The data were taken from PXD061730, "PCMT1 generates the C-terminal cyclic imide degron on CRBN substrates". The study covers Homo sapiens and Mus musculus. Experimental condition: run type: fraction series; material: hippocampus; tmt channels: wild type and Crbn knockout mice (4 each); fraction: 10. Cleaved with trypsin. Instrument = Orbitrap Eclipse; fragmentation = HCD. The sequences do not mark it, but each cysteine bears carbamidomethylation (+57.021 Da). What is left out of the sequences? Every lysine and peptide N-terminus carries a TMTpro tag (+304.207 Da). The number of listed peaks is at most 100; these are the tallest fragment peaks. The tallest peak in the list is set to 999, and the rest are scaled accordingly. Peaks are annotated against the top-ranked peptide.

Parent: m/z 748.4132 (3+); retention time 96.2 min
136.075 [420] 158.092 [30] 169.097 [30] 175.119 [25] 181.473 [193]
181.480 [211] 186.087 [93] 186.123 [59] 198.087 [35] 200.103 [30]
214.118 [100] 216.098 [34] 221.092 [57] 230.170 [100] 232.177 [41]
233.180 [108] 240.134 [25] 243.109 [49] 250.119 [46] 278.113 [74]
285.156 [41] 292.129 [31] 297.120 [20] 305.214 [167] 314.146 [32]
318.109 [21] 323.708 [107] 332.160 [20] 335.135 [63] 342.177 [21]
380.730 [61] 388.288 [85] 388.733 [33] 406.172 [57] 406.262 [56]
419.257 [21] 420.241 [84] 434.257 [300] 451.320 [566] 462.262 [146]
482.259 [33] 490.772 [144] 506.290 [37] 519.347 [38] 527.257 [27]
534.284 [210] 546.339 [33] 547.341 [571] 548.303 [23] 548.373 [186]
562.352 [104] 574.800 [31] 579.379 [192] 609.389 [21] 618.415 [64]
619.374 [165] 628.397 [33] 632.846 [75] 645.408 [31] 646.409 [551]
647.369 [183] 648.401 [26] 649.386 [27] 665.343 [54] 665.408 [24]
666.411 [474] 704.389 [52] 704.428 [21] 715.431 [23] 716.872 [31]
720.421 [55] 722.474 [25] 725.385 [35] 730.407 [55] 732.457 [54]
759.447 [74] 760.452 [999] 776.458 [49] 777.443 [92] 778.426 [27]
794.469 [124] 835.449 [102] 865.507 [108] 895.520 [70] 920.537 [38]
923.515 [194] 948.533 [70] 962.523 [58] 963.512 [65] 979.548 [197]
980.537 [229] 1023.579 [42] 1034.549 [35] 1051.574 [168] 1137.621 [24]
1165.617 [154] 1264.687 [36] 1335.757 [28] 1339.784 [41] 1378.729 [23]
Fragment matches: 136.075: immonium Y; 158.092: int. AN-28; 186.087: int. AN; 186.123: int. VN-28; 198.087: int. QS-18; 200.103: int. AQ; 214.118: int. VN; 216.098: int. QS; 221.092: int. YG; 243.109: int. GAN; 250.119: int. NY-28; 278.113: int. NY; 285.156: int. ANV; 292.129: int. YGA; 305.214: cleaved tag; 314.146: int. NAQ; 335.135: int. NYG; 342.177: int. GANV; 388.733: y4-18^2; 406.172: int. NYGA; 406.262: a1; 434.257: b1; 451.320: y1; 519.347: a2; 547.341: b2; 562.352: y2-17; 579.379: y2; 618.415: a3; 628.397: b3-18; 646.409: b3; 648.401: y3-18; 649.386: y3-17; 666.411: y3; 732.457: a4; 760.452: b4; 776.458: y4-18; 777.443: y4-17; 794.469: y4; 865.507: y5; 895.520: a5; 923.515: b5; 962.523: b6-18; 963.512: b6-17; 979.548: y6; 980.537: b6; 1023.579: a7; 1034.549: b7-17; 1051.574: b7; 1137.621: a8; 1165.617: b8; 1264.687: b9; 1378.729: b10
Candidate peptides:
#1 ELVNYGANVNAQSQK (high, 99%)
PTMs: only the fixed ones
Theoretical neutral mass: 2242.2203 Da
Precursor error: -1.1 ppm
Measured neutral mass: 2242.218 Da
Order not fixed by the main ion series: none
Likely interfering peptide: TGSDLGIPK/2 at m/z 748.45, with 548.373: y2; 665.343: b4; 778.426: b5; 835.449: b6; 948.533: b7